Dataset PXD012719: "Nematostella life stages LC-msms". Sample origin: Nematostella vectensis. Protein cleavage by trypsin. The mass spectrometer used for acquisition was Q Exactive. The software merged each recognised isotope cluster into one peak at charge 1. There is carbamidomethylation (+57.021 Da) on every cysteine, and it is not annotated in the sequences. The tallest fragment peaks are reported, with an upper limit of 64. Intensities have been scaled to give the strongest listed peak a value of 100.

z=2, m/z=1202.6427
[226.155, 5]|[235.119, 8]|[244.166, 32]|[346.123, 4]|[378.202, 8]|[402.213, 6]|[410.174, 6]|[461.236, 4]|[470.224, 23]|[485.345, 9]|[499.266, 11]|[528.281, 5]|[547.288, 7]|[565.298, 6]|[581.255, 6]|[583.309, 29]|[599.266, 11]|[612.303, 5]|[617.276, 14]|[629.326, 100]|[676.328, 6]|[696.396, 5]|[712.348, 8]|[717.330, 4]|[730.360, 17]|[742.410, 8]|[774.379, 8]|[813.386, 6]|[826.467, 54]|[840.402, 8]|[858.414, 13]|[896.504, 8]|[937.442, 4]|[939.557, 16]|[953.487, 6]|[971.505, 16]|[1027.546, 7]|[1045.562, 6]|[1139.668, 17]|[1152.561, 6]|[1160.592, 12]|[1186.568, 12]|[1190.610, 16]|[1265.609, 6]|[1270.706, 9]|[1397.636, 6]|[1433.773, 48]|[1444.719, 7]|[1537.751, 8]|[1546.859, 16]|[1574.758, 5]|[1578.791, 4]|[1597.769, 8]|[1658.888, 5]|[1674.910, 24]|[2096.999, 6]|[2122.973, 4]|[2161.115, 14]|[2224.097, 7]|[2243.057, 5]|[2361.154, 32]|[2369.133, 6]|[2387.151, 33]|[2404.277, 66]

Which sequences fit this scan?
  GLTSEEIQIYMSLLPEDKIPK	99%

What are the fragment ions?
| m/z | ion |
|---|---|
| 244.166 | y2 |
| 485.345 | y4 |
| 826.467 | y7 |
| 939.557 | y8 |
| 1139.668 | y10 |
| 1270.706 | y11 |
| 1433.773 | y12 |
| 1546.859 | y13 |
| 1674.910 | y14 |
| 617.276 | b6 |
| 730.360 | b7 |
| 858.414 | b8 |
| 971.505 | b9 |
| 1265.609 | b11 |
| 2161.115 | b19 |
| 226.155 | y2-H2O |
| 470.224 | b5-H2O |
| 599.266 | b6-H2O |
| 712.348 | b7-H2O |
| 840.402 | b8-H2O |
| 953.487 | b9-H2O |
| 2404.277 | parent |
| 346.123 | int SEE |
| 583.309 | int PEDKI |

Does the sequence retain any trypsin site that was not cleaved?
The sequence shows 1: after K18.

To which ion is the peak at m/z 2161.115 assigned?
m/z 2161.115 = b19; the first 19 residues (GLTSEEIQIYMSLLPEDKI), charge 1+.

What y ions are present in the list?
y2, y4, y7, y8, y10, y11, y12, y13 and y14.

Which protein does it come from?
Uncharacterized protein (NEMVEDRAFT_v1g177334, A7RFX6), residues 108 to 128 (shared; other genes: 1).